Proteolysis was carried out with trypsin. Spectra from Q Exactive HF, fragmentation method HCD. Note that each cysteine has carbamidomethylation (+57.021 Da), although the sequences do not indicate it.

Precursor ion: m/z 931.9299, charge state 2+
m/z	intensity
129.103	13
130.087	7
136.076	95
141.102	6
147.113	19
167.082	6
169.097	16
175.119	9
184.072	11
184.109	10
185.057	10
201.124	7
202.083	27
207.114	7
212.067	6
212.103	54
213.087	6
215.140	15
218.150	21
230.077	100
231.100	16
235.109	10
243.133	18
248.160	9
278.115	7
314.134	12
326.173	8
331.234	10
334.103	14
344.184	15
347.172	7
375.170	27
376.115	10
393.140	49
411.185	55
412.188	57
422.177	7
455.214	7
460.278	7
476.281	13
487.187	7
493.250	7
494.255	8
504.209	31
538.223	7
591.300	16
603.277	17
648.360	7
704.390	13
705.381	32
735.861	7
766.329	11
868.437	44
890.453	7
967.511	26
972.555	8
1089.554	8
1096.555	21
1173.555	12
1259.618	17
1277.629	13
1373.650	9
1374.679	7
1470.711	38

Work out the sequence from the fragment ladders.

Precursor: m/z 931.9299; charge: 2+; neutral mass: 1861.845 Da.

Starting from water plus a proton (19.018), the y series reads from the C-terminus:
y1 147.113: +128.095 = K
y2 218.150: +71.037 = A
y3 331.234: +113.084 = L/I
y4 460.278: +129.044 = E
y6 648.360: +188.082 = a gap that fits S + T (order open)
y7 705.381: +57.021 = G
y8 868.437: +163.056 = Y
y9 967.511: +99.074 = V
y10 1096.555: +129.044 = E
y11 1259.618: +163.063 = Y
y12 1373.650: +114.032 = N
y13 1470.711: +97.061 = P
Taking the last y ion from MH+ leaves 392.14 = residues not identified by this step

Beginning at a proton (1.007), read the b ions from the N-terminus:
b2 230.077: +229.070 = a gap that fits D + N (order open)
b3 393.140: +163.063 = Y

Combined: <229.070>YPNYEVYG<188.082>ELAK. These steps give only the mass of each gap. Any L could be I.

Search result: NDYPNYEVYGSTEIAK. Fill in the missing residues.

229.070: ND, 229.070 by calculation
188.082: ST, 188.080 by calculation
Total: 1861.837 Da calculated, 1861.845 Da from the precursor.

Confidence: 99%
Fragment assignments:
129.10  y1-H2O
130.09  y1-NH3
136.08  Imm-Y
147.11  y1
184.11  int. PN-CO
201.12  y2-NH3
202.08  a2
212.07  b2-H2O
212.10  int. PN
213.09  int. TE-H2O
215.14  int. EI-CO
218.15  y2
230.08  b2
231.10  int. TE
243.13  int. EI
278.12  int. NY
326.17  int. TEI-H2O
331.23  y3
344.18  int. TEI
375.17  int. YPN
376.12  b3-NH3
393.14  b3
460.28  y4
504.21  int. PNYE
603.28  int. PNYEV
648.36  y6
705.38  y7
735.86  y13++
868.44  y8
967.51  y9
1096.56  y10
1259.62  y11
1373.65  y12
1470.71  y13